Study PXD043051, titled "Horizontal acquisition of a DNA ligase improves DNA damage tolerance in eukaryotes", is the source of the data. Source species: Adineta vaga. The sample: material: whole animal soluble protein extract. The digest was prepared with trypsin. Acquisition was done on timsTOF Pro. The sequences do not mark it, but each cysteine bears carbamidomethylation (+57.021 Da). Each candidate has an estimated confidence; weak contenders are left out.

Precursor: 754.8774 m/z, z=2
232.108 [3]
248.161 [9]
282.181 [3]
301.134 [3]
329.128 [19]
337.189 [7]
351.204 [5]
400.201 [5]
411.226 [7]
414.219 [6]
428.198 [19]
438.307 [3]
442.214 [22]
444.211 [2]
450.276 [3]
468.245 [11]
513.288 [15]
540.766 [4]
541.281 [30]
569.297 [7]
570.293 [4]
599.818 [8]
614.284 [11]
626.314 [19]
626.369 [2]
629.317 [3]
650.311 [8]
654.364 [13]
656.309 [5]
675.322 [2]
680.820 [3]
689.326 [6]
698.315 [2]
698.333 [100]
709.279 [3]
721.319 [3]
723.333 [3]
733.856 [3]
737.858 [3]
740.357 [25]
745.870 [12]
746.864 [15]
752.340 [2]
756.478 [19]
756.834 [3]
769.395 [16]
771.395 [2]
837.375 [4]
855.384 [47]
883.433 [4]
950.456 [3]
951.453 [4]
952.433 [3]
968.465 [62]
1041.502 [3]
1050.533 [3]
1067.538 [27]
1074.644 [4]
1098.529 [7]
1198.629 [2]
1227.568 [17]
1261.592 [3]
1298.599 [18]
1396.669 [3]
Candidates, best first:
1) LPACVIDNGTGYTK (prob. 0.99)
Modified residues: only the fixed ones | Error: +4.1 ppm | Bond coverage: 12 of 13 | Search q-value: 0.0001 | Measured neutral mass: 1507.740 Da | Order taken from the database: T13-K14
Annotation:
232.108 [3] <?>
248.161 [9] <y2+>
282.181 [3] <b3+>
301.134 [3] <?>
329.128 [19] <internal-PAC>
337.189 [7] <?>
351.204 [5] <?>
400.201 [5] <?>
411.226 [7] <y3+>
414.219 [6] <a4+>
428.198 [19] <y8++>
438.307 [3] <?>
442.214 [22] <b4+>
444.211 [2] <?>
450.276 [3] <?>
468.245 [11] <y4+>
513.288 [15] <a5+>
540.766 [4] <?>
541.281 [30] <b5+>
569.297 [7] <y5+>
570.293 [4] <?>
599.818 [8] <?>
614.284 [11] <y11++>
626.314 [19] <y6+>
626.369 [2] <a6+>
629.317 [3] <?>
650.311 [8] <?>
654.364 [13] <b6+>
656.309 [5] <internal-PACVID>
675.322 [2] <?>
680.820 [3] <?>
689.326 [6] <y13-H2O++>
698.315 [2] <?>
698.333 [100] <y13++>
709.279 [3] <?>
721.319 [3] <?>
723.333 [3] <y7-NH3+>
733.856 [3] <?>
737.858 [3] <?>
740.357 [25] <y7+>
745.870 [12] <p-H2O++>
746.864 [15] <?>
752.340 [2] <?>
756.478 [19] <?>
756.834 [3] <?>
769.395 [16] <b7+>
771.395 [2] <?>
837.375 [4] <y8-H2O+>
855.384 [47] <y8+>
883.433 [4] <b8+>
950.456 [3] <y9-H2O+>
951.453 [4] <?>
952.433 [3] <?>
968.465 [62] <y9+>
1041.502 [3] <b10+>
1050.533 [3] <?>
1067.538 [27] <y10+>
1074.644 [4] <?>
1098.529 [7] <b11+>
1198.629 [2] <?>
1227.568 [17] <y11+>
1261.592 [3] <b12+>
1298.599 [18] <y12+>
1396.669 [3] <?>